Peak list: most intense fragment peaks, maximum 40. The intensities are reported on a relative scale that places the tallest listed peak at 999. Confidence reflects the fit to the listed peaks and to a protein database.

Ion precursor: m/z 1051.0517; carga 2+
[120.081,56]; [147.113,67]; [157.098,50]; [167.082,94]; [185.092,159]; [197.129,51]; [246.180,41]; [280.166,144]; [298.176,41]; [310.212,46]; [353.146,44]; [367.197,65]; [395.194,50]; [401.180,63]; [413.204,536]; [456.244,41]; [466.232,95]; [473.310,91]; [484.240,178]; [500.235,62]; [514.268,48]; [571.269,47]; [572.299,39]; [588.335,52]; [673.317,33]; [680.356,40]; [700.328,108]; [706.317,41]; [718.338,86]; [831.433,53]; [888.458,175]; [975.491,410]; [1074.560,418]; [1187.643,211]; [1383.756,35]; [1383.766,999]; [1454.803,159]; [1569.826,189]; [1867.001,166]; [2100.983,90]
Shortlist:
* FSPSLDAPVIVSGGWDNLVK | 0.99
Mods: none | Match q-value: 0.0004 | Organism: Trypanosoma brucei | Observed mass: 2100.089 Da
Peak annotations: y1 (147.11), y2 (246.18), y4 (473.31), y5 (588.34), y7 (831.43), y8 (888.46), y9 (975.49), y10 (1074.56), y11 (1187.64), y13 (1383.77), y14 (1454.80), y15 (1569.83), y18 (1867.00), b7 (718.34), b4-H2O (401.18), b5-H2O (514.27), b7-H2O (700.33), int(SP-CO) (157.10), int(SP-H2O) (167.08), int(SP) (185.09), int(PV) (197.13), int(PSL-H2O) (280.17), int(PSL) (298.18), int(PVI) (310.21), int(PSLD) (413.20), int(PSLDA) (484.24), Imm-F (120.08)

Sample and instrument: In terms of species, the sample is from Trypanosoma brucei. enzyme=trypsin. MS used: Q Exactive. Processing: isotope clusters collapsed and converted to charge 1; other peaks left as measured.